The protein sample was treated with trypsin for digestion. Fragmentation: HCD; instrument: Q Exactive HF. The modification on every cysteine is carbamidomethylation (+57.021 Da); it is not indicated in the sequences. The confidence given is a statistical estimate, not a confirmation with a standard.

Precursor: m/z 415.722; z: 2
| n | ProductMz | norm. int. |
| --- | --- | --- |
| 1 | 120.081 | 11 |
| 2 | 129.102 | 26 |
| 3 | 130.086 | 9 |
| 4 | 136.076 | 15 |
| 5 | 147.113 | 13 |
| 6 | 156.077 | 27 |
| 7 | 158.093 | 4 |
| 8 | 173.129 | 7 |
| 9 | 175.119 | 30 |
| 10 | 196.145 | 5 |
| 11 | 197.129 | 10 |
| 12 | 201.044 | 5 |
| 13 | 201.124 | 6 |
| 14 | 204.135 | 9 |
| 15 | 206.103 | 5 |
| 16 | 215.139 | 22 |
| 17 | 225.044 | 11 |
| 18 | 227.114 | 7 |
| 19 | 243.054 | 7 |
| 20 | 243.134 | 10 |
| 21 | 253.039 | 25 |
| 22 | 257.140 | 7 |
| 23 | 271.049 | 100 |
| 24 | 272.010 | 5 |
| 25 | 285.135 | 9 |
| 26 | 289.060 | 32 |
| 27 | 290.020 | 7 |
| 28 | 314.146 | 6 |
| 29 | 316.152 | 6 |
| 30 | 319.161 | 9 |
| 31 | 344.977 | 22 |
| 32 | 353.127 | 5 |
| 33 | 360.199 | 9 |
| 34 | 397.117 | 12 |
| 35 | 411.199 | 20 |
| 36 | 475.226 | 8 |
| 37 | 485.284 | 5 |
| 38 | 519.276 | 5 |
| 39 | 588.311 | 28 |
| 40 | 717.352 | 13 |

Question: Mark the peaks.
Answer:
m/z 175.12: y1
m/z 360.20: y3
m/z 475.23: y4
m/z 588.31: y5
m/z 717.35: y6
m/z 243.13: b2
m/z 158.09: y1-NH3
m/z 215.14: a2

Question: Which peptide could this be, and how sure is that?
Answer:
- LEIDNAR (almost certain)

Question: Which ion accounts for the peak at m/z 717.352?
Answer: m/z 717.352 represents y6, namely the last 6 residues (EIDNAR), charge 1+.

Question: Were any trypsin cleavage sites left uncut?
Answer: Zero missed sites.

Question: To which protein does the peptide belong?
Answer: Keratin, type I cytoskeletal 15 (KRT15, P19012), residues 179 to 185 (not unique: other genes encoding it, 1).